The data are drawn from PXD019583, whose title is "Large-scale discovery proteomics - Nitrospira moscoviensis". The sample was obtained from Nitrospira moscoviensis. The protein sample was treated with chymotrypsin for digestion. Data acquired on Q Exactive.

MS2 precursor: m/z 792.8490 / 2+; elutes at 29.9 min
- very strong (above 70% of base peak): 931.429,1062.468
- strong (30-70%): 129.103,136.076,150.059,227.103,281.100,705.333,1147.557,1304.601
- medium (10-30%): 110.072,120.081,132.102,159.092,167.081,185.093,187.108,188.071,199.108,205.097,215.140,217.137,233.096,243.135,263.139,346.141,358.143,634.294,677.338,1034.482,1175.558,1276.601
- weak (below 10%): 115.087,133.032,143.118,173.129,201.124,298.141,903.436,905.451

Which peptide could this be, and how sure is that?
REQGYAPEMIEMM, 99%

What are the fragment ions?
* 150.059 = y_1
* 281.100 = y_2
* 634.294 = b_5
* 705.333 = b_6
* 931.429 = b_8
* 1062.468 = b_9
* 1175.558 = b_10
* 1304.601 = b_11
* 677.338 = a_6
* 903.436 = a_8
* 1147.557 = a_10
* 1276.601 = a_11
* 199.108 = int PE-CO
* 215.140 = int IE-CO
* 227.103 = int PE
* 243.135 = int IE
* 298.141 = int APE
* 358.143 = int PEM
* 136.076 = immonium Y

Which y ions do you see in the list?
y1 and y2.

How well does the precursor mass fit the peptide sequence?
m/z calculated: 792.8464. Resulting error: +3.3 ppm.

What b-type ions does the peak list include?
b5, b6, b8, b9, b10 and b11.